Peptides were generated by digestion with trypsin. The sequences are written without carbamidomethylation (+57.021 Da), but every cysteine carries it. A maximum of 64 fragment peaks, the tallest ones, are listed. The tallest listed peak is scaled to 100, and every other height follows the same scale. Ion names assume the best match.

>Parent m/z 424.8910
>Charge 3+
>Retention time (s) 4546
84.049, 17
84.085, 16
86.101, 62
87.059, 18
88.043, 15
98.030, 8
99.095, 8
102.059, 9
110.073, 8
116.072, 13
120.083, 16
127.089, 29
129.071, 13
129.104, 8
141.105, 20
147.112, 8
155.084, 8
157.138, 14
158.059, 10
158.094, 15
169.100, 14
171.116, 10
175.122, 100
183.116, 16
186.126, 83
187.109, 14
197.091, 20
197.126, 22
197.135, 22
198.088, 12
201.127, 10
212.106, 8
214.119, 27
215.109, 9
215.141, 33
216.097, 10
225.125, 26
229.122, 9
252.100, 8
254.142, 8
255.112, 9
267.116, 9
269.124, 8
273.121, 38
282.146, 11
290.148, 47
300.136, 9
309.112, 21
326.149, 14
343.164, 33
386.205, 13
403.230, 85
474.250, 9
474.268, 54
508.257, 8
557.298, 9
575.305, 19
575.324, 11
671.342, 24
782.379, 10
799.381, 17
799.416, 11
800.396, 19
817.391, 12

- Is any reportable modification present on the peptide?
  No.

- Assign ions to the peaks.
  y_1 +R (175.122), y_2 +D (290.148), y_3 +I (403.230), y_4 +A (474.268), y_5 +T (575.324), b_2 +NV (214.119), b_3 +E (343.164), b_8 (799.381), y_1-NH3 (158.094), y_2-NH3 (273.121), y_3-NH3 (386.205), y_4-NH3^2+ (229.122), y_5-H2O (557.298), y_6-H2O (671.342), y_8-H2O (799.416), y_8-NH3 (800.396), b_2-NH3 (197.091), b_8-NH3 (782.379), a_2 (186.126), int NT-H2O (198.088), int NT (216.097)

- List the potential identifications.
  1) NVEIGANTAIDR, probability 99%

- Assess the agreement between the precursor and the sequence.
  The error is +3.3 ppm, given a calculated m/z of 424.8896.